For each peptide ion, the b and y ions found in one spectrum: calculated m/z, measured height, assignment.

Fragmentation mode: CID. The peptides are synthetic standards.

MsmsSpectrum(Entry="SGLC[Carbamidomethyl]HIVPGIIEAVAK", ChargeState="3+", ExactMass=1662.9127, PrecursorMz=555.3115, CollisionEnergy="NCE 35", mz=[315.695, 372.237, 384.197, 388.255, 432.723, 449.274, 461.234, 498.808, 517.298, 574.318, 630.382, 638.840, 668.318, 674.358, 703.895, 723.892, 743.466, 759.411, 760.437, 767.387, 800.488, 897.540, 921.461, 1034.545], intensity=[20, 10, 230, 30, 60, 999, 40, 80, 220, 70, 160, 40, 40, 10, 30, 20, 20, 30, 10, 440, 40, 270, 20, 30], label=["y(6)++", "y(7)++", "b(7)++", "y(4)+", "b(8)++", "y(9)++", "b(9)++", "y(10)++", "y(5)+", "b(11)++", "y(6)+", "b(12)++", "b(6)+", "b(13)++", "y(13)++", "b(14)++", "y(7)+", "b(15)++", "y(14)++", "b(7)+", "y(8)+", "y(9)+", "b(9)+", "b(10)+"])

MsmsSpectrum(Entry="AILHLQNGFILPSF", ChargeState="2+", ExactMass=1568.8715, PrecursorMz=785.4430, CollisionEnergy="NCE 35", mz=[253.118, 350.171, 463.255, 554.319, 576.339, 610.861, 659.388, 676.414, 702.904, 847.478, 994.547, 1107.631, 1220.715], intensity=[20, 440, 190, 20, 20, 30, 50, 20, 50, 20, 60, 280, 999], label=["y(2)+", "y(3)+", "y(4)+", "b(10)++", "y(5)+", "b(11)++", "b(12)++", "b(6)+", "b(13)++", "b(8)+", "b(9)+", "b(10)+", "b(11)+"])

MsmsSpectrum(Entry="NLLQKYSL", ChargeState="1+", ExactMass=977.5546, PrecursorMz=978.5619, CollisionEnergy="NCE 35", mz=[341.218, 469.277, 510.292, 597.372, 638.351, 751.435, 760.435, 847.467, 864.519], intensity=[140, 120, 200, 140, 130, 120, 999, 420, 30], label=["b(3)+", "b(4)+", "y(4)+", "b(5)+", "y(5)+", "y(6)+", "b(6)+", "b(7)+", "y(7)+"])

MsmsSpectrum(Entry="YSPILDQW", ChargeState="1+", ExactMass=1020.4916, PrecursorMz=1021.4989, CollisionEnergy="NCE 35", mz=[333.156, 448.183, 461.239, 561.267, 574.324, 689.350, 771.404, 817.409, 858.436], intensity=[20, 20, 40, 90, 110, 140, 999, 330, 10], label=["y(2)+", "y(3)+", "b(4)+", "y(4)+", "b(5)+", "b(6)+", "y(6)+", "b(7)+", "y(7)+"])

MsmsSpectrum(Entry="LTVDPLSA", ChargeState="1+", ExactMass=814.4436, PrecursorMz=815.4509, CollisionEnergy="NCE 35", mz=[387.224, 429.234, 502.251, 526.287, 601.319, 639.371, 702.367, 726.403], intensity=[869, 90, 290, 90, 150, 779, 30, 999], label=["y(4)+", "b(4)+", "y(5)+", "b(5)+", "y(6)+", "b(6)+", "y(7)+", "b(7)+"])

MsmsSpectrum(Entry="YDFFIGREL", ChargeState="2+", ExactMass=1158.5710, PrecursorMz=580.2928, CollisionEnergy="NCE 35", mz=[261.145, 279.098, 417.246, 426.166, 441.248, 450.224, 474.267, 514.745, 573.234, 587.351, 686.318, 734.420, 743.340, 881.488, 899.441, 996.515, 1028.484], intensity=[10, 180, 50, 220, 100, 10, 999, 210, 70, 460, 440, 370, 20, 320, 100, 20, 90], label=["y(2)+", "b(2)+", "y(3)+", "b(3)+", "y(7)++", "b(7)++", "y(4)+", "b(8)++", "b(4)+", "y(5)+", "b(5)+", "y(6)+", "b(6)+", "y(7)+", "b(7)+", "y(8)+", "b(8)+"])

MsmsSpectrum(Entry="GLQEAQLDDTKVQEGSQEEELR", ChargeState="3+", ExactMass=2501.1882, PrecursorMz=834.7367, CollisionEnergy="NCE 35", mz=[288.203, 299.171, 402.198, 417.246, 428.214, 445.714, 499.251, 538.746, 546.288, 600.299, 602.776, 627.310, 649.833, 652.310, 675.331, 713.862, 716.357, 740.394, 766.881, 778.384, 803.389, 806.894, 824.395, 850.410, 855.421, 881.908, 890.421, 914.440, 938.450, 947.443, 970.448, 978.961, 1002.479, 1037.998, 1043.482, 1071.495, 1076.485, 1102.519, 1108.004, 1164.546, 1166.549, 1199.590, 1204.544, 1298.659, 1303.612, 1426.717], intensity=[80, 60, 20, 80, 110, 20, 230, 90, 150, 60, 280, 190, 140, 120, 300, 140, 110, 340, 300, 999, 140, 170, 210, 20, 100, 739, 160, 160, 929, 609, 90, 180, 919, 689, 120, 140, 400, 769, 170, 240, 140, 150, 210, 190, 30, 60], label=["y(2)+", "b(3)+", "y(6)++", "y(3)+", "b(4)+", "y(7)++", "b(5)+", "y(9)++", "y(4)+", "b(11)++", "y(10)++", "b(6)+", "b(12)++", "y(11)++", "y(5)+", "b(13)++", "y(12)++", "b(7)+", "y(13)++", "b(14)++", "y(6)+", "b(15)++", "y(14)++", "b(16)++", "b(8)+", "y(15)++", "y(7)+", "b(17)++", "y(16)++", "y(8)+", "b(9)+", "b(18)++", "y(17)++", "y(18)++", "b(19)++", "b(10)+", "y(9)+", "y(19)++", "b(20)++", "b(21)++", "y(20)++", "b(11)+", "y(10)+", "b(12)+", "y(11)+", "b(13)+"])

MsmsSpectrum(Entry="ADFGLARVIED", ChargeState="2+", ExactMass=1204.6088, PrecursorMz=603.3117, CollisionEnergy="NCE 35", mz=[263.087, 334.140, 376.171, 391.161, 415.730, 472.272, 475.240, 504.245, 510.280, 536.793, 575.282, 631.341, 702.378, 731.383, 815.462, 830.452, 872.484, 943.536, 1019.552, 1072.579], intensity=[150, 20, 80, 20, 30, 120, 40, 160, 220, 999, 110, 120, 300, 100, 50, 240, 90, 819, 20, 40], label=["y(2)+", "b(3)+", "y(3)+", "b(4)+", "b(8)++", "b(9)++", "y(4)+", "b(5)+", "y(9)++", "b(10)++", "b(6)+", "y(5)+", "y(6)+", "b(7)+", "y(7)+", "b(8)+", "y(8)+", "b(9)+", "y(9)+", "b(10)+"])

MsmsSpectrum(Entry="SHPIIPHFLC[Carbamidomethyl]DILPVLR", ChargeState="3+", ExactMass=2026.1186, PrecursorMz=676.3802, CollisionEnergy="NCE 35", mz=[225.098, 391.719, 465.253, 484.324, 521.795, 548.319, 597.408, 601.811, 623.355, 659.324, 710.492, 715.866, 740.411, 772.408, 782.431, 796.953, 825.519, 853.495, 902.021, 985.550, 1098.634, 1479.814], intensity=[80, 10, 20, 40, 10, 10, 20, 40, 10, 20, 20, 20, 130, 30, 10, 30, 20, 10, 999, 30, 20, 10], label=["b(2)+", "b(7)++", "b(8)++", "y(4)+", "b(9)++", "b(5)+", "y(5)+", "b(10)++", "y(10)++", "b(11)++", "y(6)+", "b(12)++", "y(12)++", "b(13)++", "b(7)+", "y(13)++", "y(7)+", "y(14)++", "y(15)++", "y(8)+", "y(9)+", "y(12)+"])

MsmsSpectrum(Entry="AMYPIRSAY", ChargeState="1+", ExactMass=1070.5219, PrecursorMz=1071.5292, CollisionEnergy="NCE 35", mz=[366.148, 463.201, 496.251, 576.285, 609.336, 706.388, 732.386, 819.418, 869.452, 890.455, 1000.492], intensity=[39, 78, 118, 59, 39, 568, 999, 353, 294, 548, 59], label=["b(3)+", "b(4)+", "y(4)+", "b(5)+", "y(5)+", "y(6)+", "b(6)+", "b(7)+", "y(7)+", "b(8)+", "y(8)+"])

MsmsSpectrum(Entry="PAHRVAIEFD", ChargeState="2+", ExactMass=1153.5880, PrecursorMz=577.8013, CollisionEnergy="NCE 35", mz=[281.113, 306.156, 316.685, 373.227, 410.156, 437.748, 462.257, 493.756, 511.283, 523.240, 529.275, 561.326, 632.363, 693.345, 745.447, 849.446, 874.489, 986.505, 1021.558], intensity=[180, 10, 30, 80, 60, 500, 80, 260, 999, 60, 60, 150, 180, 20, 420, 60, 320, 60, 10], label=["y(2)+", "b(3)+", "b(6)++", "b(7)++", "y(3)+", "b(8)++", "b(4)+", "y(8)++", "b(9)++", "y(4)+", "y(9)++", "b(5)+", "b(6)+", "y(6)+", "b(7)+", "y(7)+", "b(8)+", "y(8)+", "b(9)+"])

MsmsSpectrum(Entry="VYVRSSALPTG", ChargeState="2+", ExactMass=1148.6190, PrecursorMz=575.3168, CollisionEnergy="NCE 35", mz=[263.139, 274.140, 387.224, 438.751, 444.251, 458.261, 487.277, 518.309, 525.783, 537.801, 545.293, 632.325, 692.373, 763.410, 788.426, 876.494, 887.495], intensity=[20, 410, 70, 10, 10, 20, 90, 40, 10, 160, 10, 20, 20, 90, 30, 999, 50], label=["b(2)+", "y(3)+", "y(4)+", "b(8)++", "y(9)++", "y(5)+", "b(9)++", "b(4)+", "y(10)++", "b(10)++", "y(6)+", "y(7)+", "b(6)+", "b(7)+", "y(8)+", "b(8)+", "y(9)+"])

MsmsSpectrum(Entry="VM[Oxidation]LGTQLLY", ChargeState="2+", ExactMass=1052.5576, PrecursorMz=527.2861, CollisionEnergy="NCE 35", mz=[182.081, 247.111, 295.165, 360.195, 408.249, 417.217, 518.264, 536.308, 646.323, 694.377, 759.407, 807.461, 872.491], intensity=[421, 16, 172, 31, 125, 16, 687, 78, 156, 31, 671, 16, 999], label=["y(1)+", "b(2)+", "y(2)+", "b(3)+", "y(3)+", "b(4)+", "b(5)+", "y(4)+", "b(6)+", "y(6)+", "b(7)+", "y(7)+", "b(8)+"])